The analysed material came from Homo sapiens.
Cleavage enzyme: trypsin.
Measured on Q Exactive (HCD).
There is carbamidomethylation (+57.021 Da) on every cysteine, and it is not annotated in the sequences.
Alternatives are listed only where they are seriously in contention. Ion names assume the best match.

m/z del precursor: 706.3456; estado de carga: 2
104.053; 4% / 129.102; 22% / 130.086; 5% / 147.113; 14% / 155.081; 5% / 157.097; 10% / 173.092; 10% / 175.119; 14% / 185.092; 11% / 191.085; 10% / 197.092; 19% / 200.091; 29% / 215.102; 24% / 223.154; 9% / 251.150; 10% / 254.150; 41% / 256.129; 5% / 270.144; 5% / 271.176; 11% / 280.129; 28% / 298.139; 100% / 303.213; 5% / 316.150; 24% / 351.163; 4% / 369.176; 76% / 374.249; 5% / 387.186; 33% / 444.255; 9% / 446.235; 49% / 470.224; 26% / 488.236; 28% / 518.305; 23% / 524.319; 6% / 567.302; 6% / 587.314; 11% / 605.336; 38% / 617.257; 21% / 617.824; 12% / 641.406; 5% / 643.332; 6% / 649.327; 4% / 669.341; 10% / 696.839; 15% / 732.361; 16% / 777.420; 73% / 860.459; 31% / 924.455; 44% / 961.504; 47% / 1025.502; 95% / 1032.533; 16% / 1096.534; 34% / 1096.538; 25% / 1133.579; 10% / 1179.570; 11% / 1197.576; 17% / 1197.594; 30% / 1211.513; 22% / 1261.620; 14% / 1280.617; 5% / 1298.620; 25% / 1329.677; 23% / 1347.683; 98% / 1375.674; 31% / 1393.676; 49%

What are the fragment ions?
104.05: imm. M
129.10: y1-H2O
130.09: y1-NH3
147.11: y1
155.08: int(TA-H2O)
173.09: int(TA)
197.09: b2-H2O
215.10: b2
298.14: b3-H2O
303.21: y2
316.15: b3
369.18: b4-H2O
374.25: y3
387.19: b4
444.26: y4-NH3
470.22: b5-H2O
488.24: b5
518.31: y5
605.34: y6
617.26: b6-H2O
777.42: y8
860.46: y9-CH4SO
924.46: y9
961.50: y10-CH4SO
1025.50: y10
1096.54: y11
1179.57: y12-H2O
1197.59: y12
1280.62: y13-H2O

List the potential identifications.
(ac)-ATTATM(ox)ATSGSARK (confidence 0.99)

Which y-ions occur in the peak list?
y1, y2, y3, y5, y6, y8, y9, y10, y11 and y12.

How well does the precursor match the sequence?
Expected m/z 706.3459; deviation -0.5 ppm.

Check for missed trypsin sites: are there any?
Missed cleavages: 1; C-terminal to R13.